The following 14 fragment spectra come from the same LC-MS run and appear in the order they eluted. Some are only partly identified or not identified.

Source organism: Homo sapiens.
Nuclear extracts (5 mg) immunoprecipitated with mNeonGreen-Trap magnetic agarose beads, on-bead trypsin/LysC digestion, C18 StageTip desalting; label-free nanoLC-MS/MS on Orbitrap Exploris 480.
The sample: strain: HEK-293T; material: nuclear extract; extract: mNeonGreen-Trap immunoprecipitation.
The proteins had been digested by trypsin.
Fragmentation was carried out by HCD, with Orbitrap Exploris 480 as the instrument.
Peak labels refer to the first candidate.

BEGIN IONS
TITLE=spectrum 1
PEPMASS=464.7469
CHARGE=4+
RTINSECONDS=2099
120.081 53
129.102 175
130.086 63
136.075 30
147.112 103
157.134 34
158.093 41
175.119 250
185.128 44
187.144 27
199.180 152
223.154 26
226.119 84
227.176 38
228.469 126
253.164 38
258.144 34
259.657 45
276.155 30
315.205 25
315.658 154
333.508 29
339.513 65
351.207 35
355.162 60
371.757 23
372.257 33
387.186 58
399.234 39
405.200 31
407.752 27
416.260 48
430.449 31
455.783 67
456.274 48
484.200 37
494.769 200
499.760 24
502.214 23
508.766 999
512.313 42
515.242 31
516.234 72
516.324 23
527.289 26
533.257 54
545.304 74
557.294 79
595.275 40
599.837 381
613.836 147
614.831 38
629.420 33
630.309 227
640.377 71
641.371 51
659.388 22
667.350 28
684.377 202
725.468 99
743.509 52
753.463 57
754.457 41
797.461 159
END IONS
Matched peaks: [(508.766, "b9(2+)"), (630.309, "y5"), (129.102, "y1-H2O"), (315.658, "y5(2+)"), (613.836, "b11(2+)"), (147.112, "y1"), (226.119, "internal-PQ"), (557.294, "b10(2+)"), (516.234, "y4-NH3"), (339.513, "b9(3+)"), (130.086, "y1-NH3"), (355.162, "internal-PQE"), (387.186, "y3-H2O"), (533.257, "y4"), (120.081, "immonium F"), (399.234, "b3"), (253.164, "b2-NH3"), (484.200, "internal-PQEE"), (258.144, "y2-H2O"), (405.200, "y3"), (515.242, "y4-H2O"), (276.155, "y2"), (499.760, "b9-H2O(2+)")]
Best hit: LREFEGR(+14.02)GGPLPQEEK, toss-up, 50%; or LREFE(+14.02)GRGGPLPQEEK, long shot, 30%; or something unlisted, long shot, 20%
Measured neutral mass: 1854.958 Da

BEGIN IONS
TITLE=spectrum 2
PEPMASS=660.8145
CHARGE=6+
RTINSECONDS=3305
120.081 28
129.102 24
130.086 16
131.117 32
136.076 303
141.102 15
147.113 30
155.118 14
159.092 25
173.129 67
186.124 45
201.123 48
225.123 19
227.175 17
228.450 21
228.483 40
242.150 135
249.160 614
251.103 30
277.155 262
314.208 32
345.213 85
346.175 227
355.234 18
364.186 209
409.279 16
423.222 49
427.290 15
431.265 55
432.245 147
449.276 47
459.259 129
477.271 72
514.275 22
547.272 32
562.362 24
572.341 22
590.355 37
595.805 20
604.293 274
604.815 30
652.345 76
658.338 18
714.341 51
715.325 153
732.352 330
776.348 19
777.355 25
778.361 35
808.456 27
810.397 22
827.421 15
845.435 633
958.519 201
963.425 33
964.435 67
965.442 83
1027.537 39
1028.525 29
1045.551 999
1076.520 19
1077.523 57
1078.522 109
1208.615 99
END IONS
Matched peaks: [(845.435, "y6"), (732.352, "y5"), (136.076, "immonium Y"), (604.293, "y4"), (958.519, "y7"), (715.325, "y5-NH3"), (714.341, "y5-H2O"), (423.222, "y6(2+)"), (159.092, "immonium W"), (1076.520, "b27(3+)"), (827.421, "y6-H2O")]
Best hit: EMLRMGIHIPEKDASWELEEN(+0.98)AYQELLQHYER as its M+1 isotope, toss-up, 40%; or EMLRMGIHIPEKDASWELEENAYQELLQHYER as its M+2 isotope, long shot, 10%; or EMLRMGIHIPEKDASWELEENAYQ(+0.98)ELLQHYER as its M+1 isotope, long shot, 10%; or something unlisted, toss-up, 40%
Measured neutral mass: 3958.843 Da (M+1 peak)

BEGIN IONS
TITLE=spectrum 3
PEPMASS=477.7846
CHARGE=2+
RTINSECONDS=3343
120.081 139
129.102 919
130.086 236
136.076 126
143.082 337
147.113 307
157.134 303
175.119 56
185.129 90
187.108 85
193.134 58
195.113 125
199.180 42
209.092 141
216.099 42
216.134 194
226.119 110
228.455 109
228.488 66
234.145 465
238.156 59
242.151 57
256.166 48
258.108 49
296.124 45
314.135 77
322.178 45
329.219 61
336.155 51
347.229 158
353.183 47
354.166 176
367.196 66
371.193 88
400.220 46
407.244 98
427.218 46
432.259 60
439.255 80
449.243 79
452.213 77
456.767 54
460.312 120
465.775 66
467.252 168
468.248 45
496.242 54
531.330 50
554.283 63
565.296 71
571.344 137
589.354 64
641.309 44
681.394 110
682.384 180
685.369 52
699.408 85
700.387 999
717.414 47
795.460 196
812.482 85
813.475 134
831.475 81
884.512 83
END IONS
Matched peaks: [(129.102, "y1-H2O"), (234.145, "y2"), (143.082, "b2"), (147.113, "y1"), (130.086, "y1-NH3"), (795.460, "y7-NH3"), (216.134, "y2-H2O"), (682.384, "y6-NH3"), (347.229, "y3"), (571.344, "y5"), (460.312, "y4"), (681.394, "y6-H2O"), (812.482, "y7"), (699.408, "y6"), (367.196, "b4-NH3"), (329.219, "y3-H2O"), (238.156, "b3-H2O"), (256.166, "b3"), (353.183, "internal-LQE(-18.01)")]
Best hit: AALQE(-18.01)LLSK, very likely, 85%; or something unlisted, long shot, 15%
PTMs: dehydration on E5
Intensity explained: 45%
Measured neutral mass: 953.555 Da

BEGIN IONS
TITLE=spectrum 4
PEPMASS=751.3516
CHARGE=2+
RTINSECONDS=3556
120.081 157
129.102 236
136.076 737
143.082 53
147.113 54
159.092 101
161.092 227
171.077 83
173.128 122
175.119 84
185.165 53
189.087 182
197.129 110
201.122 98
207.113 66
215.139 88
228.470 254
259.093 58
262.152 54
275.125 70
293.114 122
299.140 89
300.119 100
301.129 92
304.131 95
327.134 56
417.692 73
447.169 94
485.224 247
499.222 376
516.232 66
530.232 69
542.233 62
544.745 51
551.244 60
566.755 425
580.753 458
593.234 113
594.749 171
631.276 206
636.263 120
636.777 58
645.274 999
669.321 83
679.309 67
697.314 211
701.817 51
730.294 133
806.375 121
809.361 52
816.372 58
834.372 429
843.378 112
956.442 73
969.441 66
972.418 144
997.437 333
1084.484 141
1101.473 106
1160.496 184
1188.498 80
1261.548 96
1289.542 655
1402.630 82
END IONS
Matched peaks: [(136.076, "immonium Y"), (1084.484, "y10"), (173.128, "a2"), (201.122, "b2"), (304.131, "b3"), (175.119, "y1"), (956.442, "y8"), (262.152, "y2")]
Best hit: SLCIGATYDVTDSR as its M+1 isotope, long shot, 30%; or something unlisted, likely, 70%
Measured neutral mass: 1500.689 Da (M+1 peak)

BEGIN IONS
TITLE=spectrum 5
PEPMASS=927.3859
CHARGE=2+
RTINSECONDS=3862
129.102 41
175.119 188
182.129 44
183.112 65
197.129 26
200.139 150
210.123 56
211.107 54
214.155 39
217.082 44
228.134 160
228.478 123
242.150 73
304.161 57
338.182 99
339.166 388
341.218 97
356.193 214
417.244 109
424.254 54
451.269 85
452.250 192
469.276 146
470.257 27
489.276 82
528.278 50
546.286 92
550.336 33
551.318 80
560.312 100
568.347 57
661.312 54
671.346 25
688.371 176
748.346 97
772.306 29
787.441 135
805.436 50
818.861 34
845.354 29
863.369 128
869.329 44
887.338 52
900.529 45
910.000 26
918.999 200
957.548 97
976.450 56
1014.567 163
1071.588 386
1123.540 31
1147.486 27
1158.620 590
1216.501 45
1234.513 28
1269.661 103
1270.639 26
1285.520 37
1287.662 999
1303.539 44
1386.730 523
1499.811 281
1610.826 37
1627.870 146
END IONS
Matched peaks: [(175.119, "y1"), (417.244, "y3"), (748.346, "y6"), (546.286, "y4"), (304.161, "y2"), (661.312, "y5"), (887.338, "y7"), (528.278, "y4-H2O"), (1216.501, "y10-H2O"), (217.082, "b2"), (1303.539, "y11-H2O"), (869.329, "y7-H2O"), (1234.513, "y10"), (1147.486, "y9")]
Best hit: TDASSASSFLDSDELER plus an aluminium ion in place of three protons (+23.958 Da), site not determined, toss-up, 40%; or something unlisted, toss-up, 60%
Measured neutral mass: 1852.757 Da

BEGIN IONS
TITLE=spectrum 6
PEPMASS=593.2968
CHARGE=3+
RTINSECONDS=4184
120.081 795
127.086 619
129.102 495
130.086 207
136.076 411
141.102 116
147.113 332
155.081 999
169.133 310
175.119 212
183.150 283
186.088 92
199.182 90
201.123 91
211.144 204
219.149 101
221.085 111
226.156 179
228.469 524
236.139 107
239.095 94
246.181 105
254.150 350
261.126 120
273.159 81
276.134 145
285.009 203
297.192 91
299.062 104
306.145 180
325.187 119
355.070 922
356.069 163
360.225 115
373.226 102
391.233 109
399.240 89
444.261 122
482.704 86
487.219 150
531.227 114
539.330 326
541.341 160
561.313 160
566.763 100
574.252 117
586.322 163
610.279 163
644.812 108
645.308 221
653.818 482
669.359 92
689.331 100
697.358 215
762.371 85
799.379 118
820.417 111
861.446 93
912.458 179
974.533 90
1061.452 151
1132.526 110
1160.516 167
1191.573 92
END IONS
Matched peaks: [(155.081, "b2"), (120.081, "immonium F"), (127.086, "a2"), (129.102, "y1-H2O"), (653.818, "y11(2+)"), (136.076, "immonium Y"), (254.150, "b3"), (147.113, "y1"), (183.150, "internal-PL-CO"), (645.308, "y11-NH3(2+)"), (130.086, "y1-NH3"), (211.144, "internal-PL"), (226.156, "a3"), (586.322, "y5"), (360.225, "y3"), (644.812, "y11-H2O(2+)"), (236.139, "b3-H2O"), (246.181, "y2"), (689.331, "y12(2+)"), (1191.573, "y10-H2O")]
Best hit: GPVFAPPYEPLPENVK + an aluminium ion in place of three protons (+23.958 Da) (site open), very likely, 90%
Measured neutral mass: 1776.869 Da

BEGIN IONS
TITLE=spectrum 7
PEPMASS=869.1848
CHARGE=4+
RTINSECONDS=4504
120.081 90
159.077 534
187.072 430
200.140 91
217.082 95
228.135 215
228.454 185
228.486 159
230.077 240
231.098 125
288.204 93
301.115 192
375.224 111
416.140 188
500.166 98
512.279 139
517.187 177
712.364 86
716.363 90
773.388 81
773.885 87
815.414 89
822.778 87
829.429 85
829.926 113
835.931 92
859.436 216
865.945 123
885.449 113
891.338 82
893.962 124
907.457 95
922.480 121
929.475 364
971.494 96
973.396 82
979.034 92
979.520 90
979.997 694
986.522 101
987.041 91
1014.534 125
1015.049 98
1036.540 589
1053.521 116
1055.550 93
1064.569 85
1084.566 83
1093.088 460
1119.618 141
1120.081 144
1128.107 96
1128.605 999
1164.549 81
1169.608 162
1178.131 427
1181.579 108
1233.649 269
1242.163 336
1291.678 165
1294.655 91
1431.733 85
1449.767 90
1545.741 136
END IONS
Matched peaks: no assignments
Best hit: unknown
Measured neutral mass: 3472.710 Da

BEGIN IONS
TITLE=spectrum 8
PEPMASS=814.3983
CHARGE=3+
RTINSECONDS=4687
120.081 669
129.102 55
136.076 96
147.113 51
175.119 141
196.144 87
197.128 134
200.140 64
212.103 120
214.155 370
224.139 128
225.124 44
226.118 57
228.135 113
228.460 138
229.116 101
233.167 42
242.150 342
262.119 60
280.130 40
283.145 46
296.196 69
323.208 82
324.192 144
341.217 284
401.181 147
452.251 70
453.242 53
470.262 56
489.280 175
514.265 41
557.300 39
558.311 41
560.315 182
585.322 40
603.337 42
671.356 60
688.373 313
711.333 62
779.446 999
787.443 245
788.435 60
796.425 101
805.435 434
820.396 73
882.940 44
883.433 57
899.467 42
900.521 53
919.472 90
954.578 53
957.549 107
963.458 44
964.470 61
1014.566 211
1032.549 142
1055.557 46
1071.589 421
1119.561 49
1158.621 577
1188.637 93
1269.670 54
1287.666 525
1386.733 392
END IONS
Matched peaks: [(120.081, "immonium F"), (401.181, "b4"), (1032.549, "y9"), (136.076, "immonium Y"), (1188.637, "y11"), (919.472, "y8"), (820.396, "y7"), (964.470, "y17(2+)"), (226.118, "a3"), (129.102, "y1-H2O"), (147.113, "y1"), (882.940, "y16(2+)"), (514.265, "b5"), (557.300, "y10-H2O(2+)")]
Best hit: D(-18.01)GVFLYFEDNAGVIVNNKGEMK, long shot, 35%; or something unlisted, likely, 65%
Measured neutral mass: 2440.173 Da

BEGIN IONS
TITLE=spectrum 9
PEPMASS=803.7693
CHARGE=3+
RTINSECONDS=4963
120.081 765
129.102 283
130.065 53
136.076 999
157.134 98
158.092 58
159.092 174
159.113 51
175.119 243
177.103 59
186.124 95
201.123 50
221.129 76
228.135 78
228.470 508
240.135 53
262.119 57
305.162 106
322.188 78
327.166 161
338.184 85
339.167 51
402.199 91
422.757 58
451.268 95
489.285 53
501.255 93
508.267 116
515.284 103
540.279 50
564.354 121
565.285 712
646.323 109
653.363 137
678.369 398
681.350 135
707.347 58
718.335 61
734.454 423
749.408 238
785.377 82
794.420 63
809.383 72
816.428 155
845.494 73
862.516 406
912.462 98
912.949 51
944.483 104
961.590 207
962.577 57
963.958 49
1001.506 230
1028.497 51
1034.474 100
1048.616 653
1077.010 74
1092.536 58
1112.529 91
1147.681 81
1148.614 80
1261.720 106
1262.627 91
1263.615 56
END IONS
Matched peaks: [(136.076, "immonium Y"), (120.081, "immonium F"), (1048.616, "y9"), (734.454, "y6"), (862.516, "y7"), (175.119, "y1"), (1001.506, "b10"), (961.590, "y8"), (816.428, "b8"), (653.363, "b7"), (681.350, "b13(2+)"), (564.354, "y4"), (1261.720, "y11"), (944.483, "b9"), (186.124, "internal-KG"), (451.268, "y3"), (501.255, "b10(2+)"), (1262.627, "b12"), (338.184, "y2"), (1147.681, "y10"), (228.135, "internal-VQ"), (845.494, "y7-NH3"), (158.092, "y1-NH3"), (262.119, "internal-FN"), (540.279, "b6")]
Best hit: SD(-18.01)GIKGLYQGFNVSVQGIIIYR, toss-up, 50%; or S(-18.01)DGIKGLYQGFNVSVQGIIIYR, long shot, 35%; or something unlisted, long shot, 15%
Measured neutral mass: 2408.286 Da

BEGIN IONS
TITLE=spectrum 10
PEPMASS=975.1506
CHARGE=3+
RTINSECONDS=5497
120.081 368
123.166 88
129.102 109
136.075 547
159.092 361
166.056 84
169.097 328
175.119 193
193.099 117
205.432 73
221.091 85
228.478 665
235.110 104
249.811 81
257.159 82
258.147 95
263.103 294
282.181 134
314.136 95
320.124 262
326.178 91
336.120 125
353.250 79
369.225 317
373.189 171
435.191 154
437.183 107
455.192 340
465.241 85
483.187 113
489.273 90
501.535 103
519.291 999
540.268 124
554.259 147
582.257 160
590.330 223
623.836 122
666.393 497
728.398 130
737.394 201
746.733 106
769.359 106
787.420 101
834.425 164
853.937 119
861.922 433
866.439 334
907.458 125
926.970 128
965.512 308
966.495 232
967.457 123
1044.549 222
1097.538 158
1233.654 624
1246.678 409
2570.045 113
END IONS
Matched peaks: [(519.291, "y4"), (136.075, "immonium Y"), (1246.678, "y11"), (120.081, "immonium F"), (455.192, "a4"), (866.439, "y7"), (965.512, "y8"), (263.103, "b2"), (320.124, "b3"), (590.330, "y5"), (737.394, "y6"), (373.189, "internal-PFQ"), (582.257, "b5"), (554.259, "a5"), (282.181, "internal-PAI"), (336.120, "internal-DGY"), (623.836, "y11(2+)"), (853.937, "y15-NH3(2+)"), (483.187, "b4"), (129.102, "y1-H2O"), (235.110, "a2"), (258.147, "y2-NH3"), (489.273, "internal-IVEF"), (257.159, "y2-H2O")]
Best hit: FDGYVFLDNKGQEYPAIVEFAPFQK as its M+1 isotope, very likely, 90%
PTMs: none
Intensity explained: 47%
Measured neutral mass: 2922.430 Da (M+1 peak)

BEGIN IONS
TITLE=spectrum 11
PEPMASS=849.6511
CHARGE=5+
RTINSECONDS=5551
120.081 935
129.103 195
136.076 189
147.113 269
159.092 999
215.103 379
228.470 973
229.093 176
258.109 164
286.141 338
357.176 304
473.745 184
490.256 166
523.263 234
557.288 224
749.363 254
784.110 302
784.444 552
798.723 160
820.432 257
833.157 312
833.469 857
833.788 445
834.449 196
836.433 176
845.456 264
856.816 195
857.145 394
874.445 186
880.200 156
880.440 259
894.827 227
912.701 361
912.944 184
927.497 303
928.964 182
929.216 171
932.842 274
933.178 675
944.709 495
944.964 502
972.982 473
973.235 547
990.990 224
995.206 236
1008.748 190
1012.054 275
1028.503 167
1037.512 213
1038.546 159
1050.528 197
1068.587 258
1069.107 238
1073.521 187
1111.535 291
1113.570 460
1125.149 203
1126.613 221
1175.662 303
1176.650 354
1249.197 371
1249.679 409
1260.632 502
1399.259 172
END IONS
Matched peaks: [(159.092, "immonium W"), (120.081, "immonium F"), (933.178, "y25(3+) isotope"), (784.444, "y21(3+) isotope"), (1260.632, "b12"), (1113.570, "b11"), (857.145, "y23(3+) isotope"), (1249.197, "y22(2+)"), (357.176, "y6-NH3(2+)"), (1175.662, "y21(2+)"), (784.110, "y21(3+)"), (1012.054, "y18(2+)"), (932.842, "y25(3+)"), (147.113, "y1"), (1068.587, "y19(2+)"), (749.363, "b7"), (523.263, "b5"), (894.827, "y24(3+)"), (557.288, "b11(2+)"), (856.816, "y23(3+)"), (129.103, "y1-H2O"), (136.076, "immonium Y")]
Best hit: VTGQHPEVPPAFWNNAFTLLSAVSLPRREPTVSSFYVK as its M+2 isotope, very likely, 85%; or something unlisted, long shot, 15%
PTMs: none
Intensity explained: 40%
Measured neutral mass: 4243.219 Da (M+2 peak)

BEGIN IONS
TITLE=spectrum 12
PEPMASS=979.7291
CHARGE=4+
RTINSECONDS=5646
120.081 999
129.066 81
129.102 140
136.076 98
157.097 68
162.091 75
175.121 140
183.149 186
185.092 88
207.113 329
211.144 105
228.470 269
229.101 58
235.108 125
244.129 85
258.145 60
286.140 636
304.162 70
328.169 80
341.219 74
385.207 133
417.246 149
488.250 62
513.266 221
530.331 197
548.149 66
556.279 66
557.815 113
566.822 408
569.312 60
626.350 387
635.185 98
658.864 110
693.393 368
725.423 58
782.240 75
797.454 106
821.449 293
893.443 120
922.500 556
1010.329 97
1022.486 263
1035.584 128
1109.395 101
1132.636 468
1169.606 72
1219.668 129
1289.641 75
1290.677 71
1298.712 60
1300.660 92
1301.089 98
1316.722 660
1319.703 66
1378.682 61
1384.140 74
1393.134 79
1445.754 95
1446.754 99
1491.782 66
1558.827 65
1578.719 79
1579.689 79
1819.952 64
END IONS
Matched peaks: [(120.081, "immonium F"), (1316.722, "y11"), (922.500, "y7"), (1132.636, "y9"), (566.822, "y9(2+)"), (693.393, "y5"), (207.113, "a2"), (821.449, "y6"), (530.331, "y4"), (183.149, "internal-LP-CO"), (417.246, "y3"), (175.121, "y1"), (1219.668, "y10"), (1035.584, "y8"), (235.108, "b2"), (557.815, "y9-H2O(2+)"), (658.864, "y11(2+)"), (211.144, "internal-LP"), (1446.754, "y12 isotope"), (136.076, "immonium Y"), (1445.754, "y12"), (185.092, "internal-PS"), (244.129, "internal-DK"), (1169.606, "y19(2+)"), (304.162, "y2"), (157.097, "internal-PS-CO"), (488.250, "internal-PFDK"), (1298.712, "y11-H2O")]
Best hit: FSCVD(-18.01)CEPM(+15.99)VIDKLPFDKYELEPSPLTQYILER, toss-up, 40%; or FSCVDCE(-18.01)PM(+15.99)VIDKLPFDKYELEPSPLTQYILER, long shot, 25%; or FSCVDCEPM(+15.99)VID(-18.01)KLPFDKYELEPSPLTQYILER, long shot, 20%; or something unlisted, long shot, 15%
Measured neutral mass: 3914.887 Da

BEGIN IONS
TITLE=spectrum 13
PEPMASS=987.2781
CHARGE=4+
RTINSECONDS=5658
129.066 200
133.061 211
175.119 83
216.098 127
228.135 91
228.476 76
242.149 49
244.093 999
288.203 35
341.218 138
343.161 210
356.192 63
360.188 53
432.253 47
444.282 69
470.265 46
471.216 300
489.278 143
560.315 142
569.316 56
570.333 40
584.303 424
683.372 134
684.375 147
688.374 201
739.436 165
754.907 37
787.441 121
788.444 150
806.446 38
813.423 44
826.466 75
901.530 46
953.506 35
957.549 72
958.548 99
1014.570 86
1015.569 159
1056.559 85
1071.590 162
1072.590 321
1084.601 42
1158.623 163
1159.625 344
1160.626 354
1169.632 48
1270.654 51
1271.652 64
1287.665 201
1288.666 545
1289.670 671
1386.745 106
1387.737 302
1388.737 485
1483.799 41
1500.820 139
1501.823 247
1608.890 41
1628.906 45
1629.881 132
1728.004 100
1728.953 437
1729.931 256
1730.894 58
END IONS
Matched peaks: [(739.436, "y7"), (1056.559, "y10"), (826.466, "y8"), (444.282, "y4"), (1169.632, "y11"), (1084.601, "b12"), (1608.890, "y15"), (953.506, "b11-H2O")]
Best hit: LTGGGGNVTLTLPVNNLVNASDTGAPTQLLTESPPTPLSK as its M+1 isotope, toss-up, 60%; or something unlisted, toss-up, 40%
Measured neutral mass: 3945.083 Da (M+1 peak)

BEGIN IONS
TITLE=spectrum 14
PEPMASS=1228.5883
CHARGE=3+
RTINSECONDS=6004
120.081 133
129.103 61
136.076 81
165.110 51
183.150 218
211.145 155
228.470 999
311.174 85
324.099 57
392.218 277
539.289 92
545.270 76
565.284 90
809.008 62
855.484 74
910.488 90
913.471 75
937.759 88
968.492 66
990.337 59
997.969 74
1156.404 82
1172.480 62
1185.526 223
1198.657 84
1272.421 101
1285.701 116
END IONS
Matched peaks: [(392.218, "y3"), (120.081, "immonium F"), (1285.701, "b12"), (539.289, "y4"), (1198.657, "b11"), (136.076, "immonium Y"), (855.484, "b8"), (165.110, "b3(2+)")]
Best hit: KLSEQLGVELTSPVAASEEFEDEEESPVNFPIY as its M+1 isotope, toss-up, 55%; or KLSEQLGVELTSPVAASEEFEDEEESPVN(+0.98)FPIY, long shot, 5%; or something unlisted, toss-up, 40%
Measured neutral mass: 3682.743 Da (M+1 peak)